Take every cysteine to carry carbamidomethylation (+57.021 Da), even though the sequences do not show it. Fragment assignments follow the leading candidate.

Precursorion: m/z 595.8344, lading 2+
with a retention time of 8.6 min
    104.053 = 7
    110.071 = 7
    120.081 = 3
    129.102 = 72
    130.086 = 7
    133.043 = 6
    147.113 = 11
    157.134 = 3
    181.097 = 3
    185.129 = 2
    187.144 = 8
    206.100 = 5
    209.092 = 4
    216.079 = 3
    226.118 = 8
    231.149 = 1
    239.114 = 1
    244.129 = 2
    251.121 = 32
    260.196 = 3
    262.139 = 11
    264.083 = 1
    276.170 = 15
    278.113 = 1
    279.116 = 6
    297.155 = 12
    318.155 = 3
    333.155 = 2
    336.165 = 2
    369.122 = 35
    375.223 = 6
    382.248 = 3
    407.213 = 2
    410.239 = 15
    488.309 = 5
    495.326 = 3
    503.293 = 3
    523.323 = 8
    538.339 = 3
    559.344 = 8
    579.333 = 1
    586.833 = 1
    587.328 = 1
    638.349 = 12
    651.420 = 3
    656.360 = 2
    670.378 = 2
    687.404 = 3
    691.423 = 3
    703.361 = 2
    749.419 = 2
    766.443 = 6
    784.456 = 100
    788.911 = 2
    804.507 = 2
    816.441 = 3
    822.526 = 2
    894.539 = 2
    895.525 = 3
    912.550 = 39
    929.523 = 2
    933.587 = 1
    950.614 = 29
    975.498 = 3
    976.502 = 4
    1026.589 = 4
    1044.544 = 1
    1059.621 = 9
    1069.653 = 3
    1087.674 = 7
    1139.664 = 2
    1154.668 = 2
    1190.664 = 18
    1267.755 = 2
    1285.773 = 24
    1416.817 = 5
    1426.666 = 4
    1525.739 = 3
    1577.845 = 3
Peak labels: 104.053 immonium M; 120.081 immonium F; 129.102 y1-H2O; 130.086 y1-NH3; 147.113 y1; 157.134 AL-CO internal; 185.129 AL internal; 226.118 PQ internal; 244.129 y2-H2O; 251.121 a2; 262.139 y2; 276.170 FK internal; 279.116 b2; 297.155 PQA internal; 375.223 y3; 407.213 b3; 410.239 PQAL internal; 488.309 y4; 523.323 PQALL internal; 559.344 y5; 586.833 p-H2O++; 638.349 PQALLD internal; 670.378 y6-NH3; 687.404 y6; 703.361 b6; 766.443 y7-H2O; 784.456 y7; 816.441 b7; 894.539 y8-H2O; 895.525 y8-NH3; 912.550 y8; 929.523 b8; 1044.544 b9; 1059.621 y9; 1190.664 p
Top candidate: MFKPQALLDK [99%]
Modifications: none
Calculated monoisotopic mass: 1189.6529 Da
Precursor mass error: +1.1 ppm
Bonds covered: 9 of 9
Precursor neutral mass: 1189.654 Da
Stretches of unproven order: none

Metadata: The enzyme used for digestion was trypsin. The spectra were recorded on Orbitrap Fusion Lumos.